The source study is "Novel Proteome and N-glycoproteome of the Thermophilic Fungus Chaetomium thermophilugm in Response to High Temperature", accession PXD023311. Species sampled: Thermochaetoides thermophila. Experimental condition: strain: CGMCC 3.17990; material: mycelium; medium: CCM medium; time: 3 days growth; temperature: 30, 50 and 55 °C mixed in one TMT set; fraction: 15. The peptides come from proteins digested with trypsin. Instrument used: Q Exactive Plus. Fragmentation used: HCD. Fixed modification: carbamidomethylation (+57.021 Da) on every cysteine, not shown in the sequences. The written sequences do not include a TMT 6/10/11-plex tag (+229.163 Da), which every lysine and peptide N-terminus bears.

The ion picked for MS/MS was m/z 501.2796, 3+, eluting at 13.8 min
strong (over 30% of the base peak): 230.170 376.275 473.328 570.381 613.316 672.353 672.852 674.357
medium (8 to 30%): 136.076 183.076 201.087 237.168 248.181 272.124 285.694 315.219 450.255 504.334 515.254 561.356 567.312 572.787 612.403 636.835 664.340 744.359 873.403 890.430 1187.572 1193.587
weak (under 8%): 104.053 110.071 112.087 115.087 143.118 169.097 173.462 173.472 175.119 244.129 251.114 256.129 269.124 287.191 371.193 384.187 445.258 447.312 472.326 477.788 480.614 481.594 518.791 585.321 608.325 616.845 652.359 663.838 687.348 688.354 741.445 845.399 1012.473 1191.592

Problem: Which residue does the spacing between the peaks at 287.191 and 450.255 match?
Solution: Here the gap is 163.064, a match for tyrosine (Y) with its residue mass of 163.063.

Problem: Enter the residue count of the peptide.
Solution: Number of residues: 8.

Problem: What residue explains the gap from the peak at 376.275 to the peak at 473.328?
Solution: A residue mass of 97.053, that of proline (P), matches the observed gap of 97.053.

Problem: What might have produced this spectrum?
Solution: GYYMERPK (99%)

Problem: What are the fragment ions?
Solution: 473.328 (y2); 376.275 (y1); 613.316 (b3); 230.170 (intact tag); 744.359 (b4); 515.254 (b6^2); 873.403 (b5); 237.168 (y2^2); 450.255 (b2); 315.219 (y3^2); 612.403 (y3-17); 136.076 (Imm-Y); 445.258 (y5^2); 741.445 (y4-17); 608.325 (y7^2); 585.321 (a3); 104.053 (Imm-M); 1012.473 (b6-17); 112.087 (Imm-R-17); 287.191 (b1)